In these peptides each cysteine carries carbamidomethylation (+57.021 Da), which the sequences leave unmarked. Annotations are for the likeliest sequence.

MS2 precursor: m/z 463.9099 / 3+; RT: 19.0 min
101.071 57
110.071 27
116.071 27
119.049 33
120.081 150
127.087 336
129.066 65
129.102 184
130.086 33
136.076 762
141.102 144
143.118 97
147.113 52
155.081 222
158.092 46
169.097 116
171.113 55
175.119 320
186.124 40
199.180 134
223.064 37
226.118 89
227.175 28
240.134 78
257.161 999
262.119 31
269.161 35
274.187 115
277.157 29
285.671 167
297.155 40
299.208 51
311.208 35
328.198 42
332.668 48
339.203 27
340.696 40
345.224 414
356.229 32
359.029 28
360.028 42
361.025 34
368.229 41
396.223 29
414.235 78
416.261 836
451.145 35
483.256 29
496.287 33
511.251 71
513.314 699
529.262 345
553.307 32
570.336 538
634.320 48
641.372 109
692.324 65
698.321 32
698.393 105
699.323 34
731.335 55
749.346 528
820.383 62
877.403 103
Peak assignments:
175.119 → y1 +R
274.187 → y2 +V
345.224 → y3 +A
416.261 → y4 +A
513.314 → y5 +P
257.161 → y5++
570.336 → y6 +G
285.671 → y6++
641.372 → y7 +A
698.393 → y8 +G
186.124 → b2 +KG
299.208 → b3 +I
414.235 → b4 +D
529.262 → b5 +D
692.324 → b6 +Y
749.346 → b7 +G
820.383 → b8 +A
877.403 → b9 +G
158.092 → y1-NH3
328.198 → y3-NH3
496.287 → y5-NH3
553.307 → y6-NH3
277.157 → y6-NH3++
169.097 → b2-NH3
141.102 → b3-H2O++
396.223 → b4-H2O
511.251 → b5-H2O
731.335 → b7-H2O
101.071 → internal-GA-CO
127.087 → internal-GP-CO
129.066 → internal-GA
143.118 → internal-GI-CO
155.081 → internal-GP
171.113 → internal-GI
226.118 → internal-AGP
240.134 → internal-PAA
297.155 → internal-AGPA
339.203 → internal-PAAV
451.145 → internal-DDYG
136.076 → Y immonium
Proposed peptide: KGIDDYGAGPAAVR
Assignment confidence: near certain, 99%
Monoisotopic mass: 1388.7048 Da; Precursor error: +2.2 ppm; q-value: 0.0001; Source protein: 8-amino-7-oxononanoate synthase (COPRO5265_1289, B5Y9Z4); Location: 63-76; Taxon: Coprothermobacter proteolyticus; Neutral mass: 1388.708 Da; Residues the ladder does not order: K1-G2

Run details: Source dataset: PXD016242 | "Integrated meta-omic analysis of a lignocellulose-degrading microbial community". Cells separated from substrate by centrifugation, bead-beating lysis, SDS-PAGE with each lane cut into 16 slices, in-gel trypsin digestion, C18 desalting; nanoLC-MS/MS on Q Exactive, 90 min gradient, data-dependent top-10, label-free quantification. Conditions of this sample: organism: SEM1b microbial consortium (Ruminiclostridium thermocellum, Coprothermobacter proteolyticus, Methanothermobacter thermautotrophicus and others); material: cells from culture; medium: spruce cellulose medium; time: 23 h. Proteolysis: trypsin. Precursors were fragmented using HCD; instrument: Q Exactive.